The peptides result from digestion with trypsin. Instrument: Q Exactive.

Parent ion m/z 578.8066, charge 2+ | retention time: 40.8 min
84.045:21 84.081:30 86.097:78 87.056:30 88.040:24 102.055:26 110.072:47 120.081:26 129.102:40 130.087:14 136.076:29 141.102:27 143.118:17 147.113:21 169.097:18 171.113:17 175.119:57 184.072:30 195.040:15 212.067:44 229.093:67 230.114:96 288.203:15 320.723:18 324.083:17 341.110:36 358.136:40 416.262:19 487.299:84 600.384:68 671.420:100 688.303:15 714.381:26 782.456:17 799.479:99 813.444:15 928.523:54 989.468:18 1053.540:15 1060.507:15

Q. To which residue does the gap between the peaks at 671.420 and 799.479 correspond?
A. Taking the difference yields 128.059, in agreement with glutamine (Q), residue mass 128.059.

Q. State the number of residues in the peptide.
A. The peptide is 10 residues long.

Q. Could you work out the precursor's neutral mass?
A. 1155.599 Da, i.e. (m/z − 1.00728) × 2.

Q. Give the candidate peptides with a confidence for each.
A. NNEQALAQLR
Certainty: 99%

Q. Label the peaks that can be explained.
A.
m/z 175.12: y1+
m/z 288.20: y2+
m/z 416.26: y3+
m/z 487.30: y4+
m/z 600.38: y5+
m/z 671.42: y6+
m/z 799.48: y7+
m/z 928.52: y8+
m/z 229.09: b2+
m/z 358.14: b3+
m/z 782.46: y7-NH3+
m/z 212.07: b2-NH3+
m/z 341.11: b3-NH3+
m/z 87.06: a1+
m/z 84.05: imm E-H2O
m/z 86.10: imm L/I
m/z 102.06: imm E

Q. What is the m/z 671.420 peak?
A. The signal at m/z 671.420 corresponds to y6+, namely the last 6 residues (ALAQLR), charge 1+.